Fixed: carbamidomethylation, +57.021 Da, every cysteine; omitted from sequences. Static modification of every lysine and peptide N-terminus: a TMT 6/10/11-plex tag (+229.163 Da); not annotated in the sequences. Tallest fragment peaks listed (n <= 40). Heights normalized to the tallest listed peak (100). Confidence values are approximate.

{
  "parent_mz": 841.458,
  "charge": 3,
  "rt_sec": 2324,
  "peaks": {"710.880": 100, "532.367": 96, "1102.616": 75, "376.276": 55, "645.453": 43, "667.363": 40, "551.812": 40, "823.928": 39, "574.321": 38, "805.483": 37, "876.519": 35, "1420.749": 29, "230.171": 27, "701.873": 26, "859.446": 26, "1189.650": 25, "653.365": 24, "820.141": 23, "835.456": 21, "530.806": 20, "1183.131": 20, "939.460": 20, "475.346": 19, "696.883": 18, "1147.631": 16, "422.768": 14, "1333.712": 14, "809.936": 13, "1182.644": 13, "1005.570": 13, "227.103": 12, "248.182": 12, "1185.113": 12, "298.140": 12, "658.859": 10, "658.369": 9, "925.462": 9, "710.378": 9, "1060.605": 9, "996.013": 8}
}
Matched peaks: y1 +K = 376.276, y2 +V = 475.346, y3 +G = 532.367, y4 +L = 645.453, y5 +C = 805.483, y6 +A = 876.519, y7 +E = 1005.570, y8 +P = 1102.616, y8^2 = 551.812, y9 +S = 1189.650, b3^2 +KQE = 422.768, b5 +SE = 1060.605, b5^2 = 530.806, b6 +S = 1147.631, b6^2 = 574.321, b7 +W = 1333.712, b7^2 = 667.363, b8 +S = 1420.749, b8^2 = 710.880, b10^2 +PE = 823.928, b11^2 +A = 859.446, b12^2 +C = 939.460, b13^2 +L = 996.013, b8-H2O^2 = 701.873, precursor-H2O^3 = 835.456, int(PE) = 227.103, int(PEA) = 298.140, cleaved tag = 230.171
Best match: KQESESWSPEACLGVK
Estimated confidence: 0.99
Modifications: only the fixed ones; Molecular formula: C102[13C]12H183N24[15N]3O34S; Calculated mass: 2521.3455 Da; Bonds covered: 12 of 15; Observed mass: 2521.352 Da; Residues whose order the peaks leave open: K1-E3, S4-E5

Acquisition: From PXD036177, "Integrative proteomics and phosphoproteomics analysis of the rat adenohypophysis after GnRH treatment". Species: Rattus norvegicus. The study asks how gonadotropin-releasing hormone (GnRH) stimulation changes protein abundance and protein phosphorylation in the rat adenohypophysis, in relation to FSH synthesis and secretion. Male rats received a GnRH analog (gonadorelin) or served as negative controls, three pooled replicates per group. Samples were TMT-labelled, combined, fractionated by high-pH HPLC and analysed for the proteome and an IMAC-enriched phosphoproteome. Sample details: material: adenohypophysis; multiplexed conditions: negative control and GnRH (gonadorelin) treated. The digest was prepared with trypsin. Instrument: Q Exactive HF; fragmentation: HCD.